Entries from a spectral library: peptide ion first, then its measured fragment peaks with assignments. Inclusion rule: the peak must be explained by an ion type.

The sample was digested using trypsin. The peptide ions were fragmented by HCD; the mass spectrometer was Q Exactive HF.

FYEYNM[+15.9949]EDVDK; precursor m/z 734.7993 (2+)
(120.081,85) immonium F
(130.086,6) y1-NH3
(136.076,100) immonium Y
(147.113,9) y1
(262.138,12) y2
(265.119,8) internal YE-CO
(283.144,79) a2
(293.113,8) internal YE
(311.138,24) b2
(361.202,4) y3
(440.180,7) b3
(476.236,7) y4
(605.281,6) y5
(965.411,10) y8-CH4SO
(1029.411,15) y8
(1094.455,9) y9-CH4SO
(1158.454,13) y9
Est. probability: 99%